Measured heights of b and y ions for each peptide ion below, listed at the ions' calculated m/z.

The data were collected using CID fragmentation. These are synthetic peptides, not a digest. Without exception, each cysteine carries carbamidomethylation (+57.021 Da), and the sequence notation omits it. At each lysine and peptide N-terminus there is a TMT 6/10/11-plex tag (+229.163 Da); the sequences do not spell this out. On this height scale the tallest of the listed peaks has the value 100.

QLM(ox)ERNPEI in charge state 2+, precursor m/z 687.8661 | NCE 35
> 358.197 33 = y3;
> 509.255 33 = y8²⁺;
> 622.319 100 = b8²⁺;
> 628.341 33 = y5

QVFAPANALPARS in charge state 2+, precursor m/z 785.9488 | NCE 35
> 307.685 6 = y6²⁺;
> 430.241 20 = y4;
> 457.297 46 = b2;
> 543.325 6 = y5;
> 604.366 49 = b3;
> 614.362 9 = y6;
> 675.403 80 = b4;
> 728.405 9 = y7;
> 733.427 34 = b12²⁺;
> 799.442 3 = y8;
> 843.493 6 = b6;
> 896.495 100 = y9;
> 957.536 11 = b7;
> 967.532 46 = y10;
> 1028.573 31 = b8;
> 1114.600 46 = y11;
> 1141.657 49 = b9;
> 1309.747 3 = b11

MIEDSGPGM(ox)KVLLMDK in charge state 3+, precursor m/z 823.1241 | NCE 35
> 376.276 83 = y1;
> 622.343 17 = y3;
> 718.364 100 = b4;
> 735.427 17 = y4;
> 803.477 33 = y10²⁺;
> 805.396 50 = b5;
> 848.511 33 = y5;
> 866.973 17 = b12²⁺;
> 875.504 100 = y12²⁺;
> 923.515 33 = b13²⁺;
> 1046.548 50 = b15²⁺

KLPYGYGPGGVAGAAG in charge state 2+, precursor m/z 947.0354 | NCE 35
> 559.283 2 = y8;
> 587.428 21 = b1;
> 656.336 8 = y9;
> 667.897 1 = b8²⁺;
> 696.408 11 = b9²⁺;
> 700.512 27 = b2;
> 713.358 10 = y10;
> 724.919 65 = b10²⁺;
> 774.453 100 = b11²⁺;
> 809.971 96 = b12²⁺;
> 838.482 86 = b13²⁺;
> 874.001 89 = b14²⁺;
> 876.421 3 = y11;
> 909.519 93 = b15²⁺;
> 960.628 13 = b4;
> 1017.650 9 = b5;
> 1180.713 28 = b6;
> 1193.559 15 = y14;
> 1237.734 22 = b7;
> 1306.643 5 = y15;
> 1391.809 3 = b9;
> 1448.830 3 = b10;
> 1547.899 6 = b11

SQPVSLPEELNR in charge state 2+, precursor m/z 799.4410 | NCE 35
> 289.162 8 = y2;
> 317.202 18 = b1;
> 402.246 14 = y3;
> 445.261 44 = b2;
> 528.788 6 = y9²⁺;
> 531.289 30 = y4;
> 542.314 4 = b3;
> 641.382 24 = b4;
> 660.331 2 = y5;
> 728.414 30 = b5;
> 757.384 48 = y6;
> 841.498 45 = b6;
> 870.468 11 = y7;
> 938.551 1 = b7;
> 957.500 26 = y8;
> 1056.568 6 = y9;
> 1067.593 24 = b8;
> 1153.621 100 = y10;
> 1196.636 17 = b9;
> 1281.680 8 = y11;
> 1309.720 4 = b10;
> 1423.763 11 = b11

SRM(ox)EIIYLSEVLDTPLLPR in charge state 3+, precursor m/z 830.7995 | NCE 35
> 272.172 11 = y2;
> 375.194 4 = b4²⁺;
> 385.256 7 = y3;
> 431.736 4 = b5²⁺;
> 473.303 2 = b2;
> 488.278 9 = b6²⁺;
> 569.810 20 = b7²⁺;
> 595.393 61 = y5;
> 626.352 30 = b8²⁺;
> 669.868 17 = b9²⁺;
> 696.440 100 = y6;
> 734.389 91 = b10²⁺;
> 749.381 2 = b4;
> 758.424 2 = y13²⁺;
> 783.924 89 = b11²⁺;
> 811.467 78 = y7;
> 814.967 2 = y14²⁺;
> 840.466 20 = b12²⁺;
> 862.465 2 = b5;
> 897.979 76 = b13²⁺;
> 924.551 72 = y8;
> 948.503 28 = b14²⁺;
> 975.549 9 = b6;
> 997.029 2 = b15²⁺;
> 1009.548 4 = y17²⁺;
> 1023.620 30 = y9;
> 1053.571 22 = b16²⁺;
> 1110.113 63 = b17²⁺;
> 1138.613 7 = b7;
> 1152.662 11 = y10;
> 1158.640 4 = b18²⁺;
> 1239.694 24 = y11;
> 1251.697 7 = b8;
> 1338.729 2 = b9;
> 1352.778 7 = y12;
> 1467.771 4 = b10;
> 1515.842 2 = y13;
> 1566.840 2 = b11

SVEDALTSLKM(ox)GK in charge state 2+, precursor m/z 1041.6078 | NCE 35
> 317.202 2 = b1;
> 376.276 19 = y1;
> 416.271 6 = b2;
> 433.297 12 = y2;
> 545.313 15 = b3;
> 569.357 2 = y6²⁺;
> 580.333 7 = y3;
> 619.881 4 = y7²⁺;
> 660.340 100 = b4;
> 676.423 7 = y8²⁺;
> 711.941 47 = y9²⁺;
> 731.377 22 = b5;
> 751.945 12 = b10²⁺;
> 769.455 18 = y10²⁺;
> 825.463 7 = b11²⁺;
> 833.976 4 = y11²⁺;
> 844.461 32 = b6;
> 853.974 5 = b12²⁺;
> 883.510 12 = y12²⁺;
> 937.591 15 = y4;
> 945.509 31 = b7;
> 1032.541 49 = b8;
> 1050.675 5 = y5;
> 1137.707 17 = y6;
> 1145.625 5 = b9;
> 1238.754 22 = y7;
> 1351.838 12 = y8;
> 1422.875 51 = y9;
> 1502.883 23 = b10;
> 1537.902 13 = y10;
> 1649.918 9 = b11;
> 1666.945 7 = y11;
> 1706.940 5 = b12;
> 1766.013 2 = y12

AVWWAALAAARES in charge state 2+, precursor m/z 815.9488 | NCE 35
> 301.207 16 = b1;
> 302.656 4 = y6²⁺;
> 359.198 1 = y7²⁺;
> 391.194 2 = y3;
> 400.276 20 = b2;
> 462.231 3 = y4;
> 533.268 4 = y5;
> 586.355 18 = b3;
> 604.305 8 = y6;
> 616.315 2 = y11²⁺;
> 665.849 3 = y12²⁺;
> 698.906 18 = b11²⁺;
> 717.389 8 = y7;
> 763.427 26 = b12²⁺;
> 772.434 33 = b4;
> 788.426 100 = y8;
> 843.471 9 = b5;
> 859.463 15 = y9;
> 914.509 9 = b6;
> 1027.593 6 = b7;
> 1045.542 10 = y10;
> 1098.630 3 = b8;
> 1169.667 2 = b9;
> 1231.622 6 = y11;
> 1240.704 2 = b10;
> 1330.690 2 = y12